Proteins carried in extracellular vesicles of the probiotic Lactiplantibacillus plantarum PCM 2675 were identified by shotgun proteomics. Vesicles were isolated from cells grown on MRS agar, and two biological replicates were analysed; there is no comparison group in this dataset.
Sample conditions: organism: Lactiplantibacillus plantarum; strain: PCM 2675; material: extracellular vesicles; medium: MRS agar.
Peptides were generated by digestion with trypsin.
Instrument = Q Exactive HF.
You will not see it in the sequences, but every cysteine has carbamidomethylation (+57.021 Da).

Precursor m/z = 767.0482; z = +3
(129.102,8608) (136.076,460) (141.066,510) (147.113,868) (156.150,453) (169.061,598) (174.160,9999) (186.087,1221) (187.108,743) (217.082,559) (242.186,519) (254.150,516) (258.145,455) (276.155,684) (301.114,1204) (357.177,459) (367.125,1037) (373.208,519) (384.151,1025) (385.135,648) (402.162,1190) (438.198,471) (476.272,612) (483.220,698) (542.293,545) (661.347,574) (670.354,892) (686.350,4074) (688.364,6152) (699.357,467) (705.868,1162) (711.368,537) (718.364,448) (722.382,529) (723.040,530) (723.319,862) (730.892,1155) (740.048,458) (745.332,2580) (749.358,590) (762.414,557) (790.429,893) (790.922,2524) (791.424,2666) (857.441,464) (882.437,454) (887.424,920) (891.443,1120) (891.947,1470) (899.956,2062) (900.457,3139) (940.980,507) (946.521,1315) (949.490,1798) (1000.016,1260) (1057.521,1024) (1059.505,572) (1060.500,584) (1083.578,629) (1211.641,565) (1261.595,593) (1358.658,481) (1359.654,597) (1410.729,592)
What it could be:
1. ANDTVW[Dioxidation]GLAQQHGVSVQSIEK [0.90]
Theoretical neutral mass: 2298.1240 Da
Error: -0.6 ppm
Intensity explained: 52%
Bond coverage: 15 of 20
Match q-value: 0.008
Measured neutral mass: 2298.123 Da
Ion assignments: 129.102 (y1-H2O), 900.457 (y16(2+) M+1), 791.424 (y15(2+) M+1), 790.922 (y15(2+)), 899.956 (y16(2+)), 949.490 (y17(2+)), 891.947 (y16-NH3(2+) M+1), 946.521 (y9), 1000.016 (y18(2+)), 186.087 (b2), 301.114 (b3), 402.162 (b4), 705.868 (y13(2+)), 891.443 (y16-NH3(2+)), 384.151 (b4-H2O), 1057.521 (y19(2+)), 790.429 (y7), 670.354 (y12(2+)), 147.113 (y1), 483.220 (b5-H2O), 276.155 (y2), 385.135 (b4-NH3), 1083.578 (y10), 476.272 (y4), 169.061 (b2-NH3), 1410.729 (y13), 661.347 (y12-H2O(2+)), 1211.641 (y11), 762.414 (y14(2+)), 542.293 (y10(2+)), 940.980 (y17-NH3(2+)), 258.145 (y2-H2O)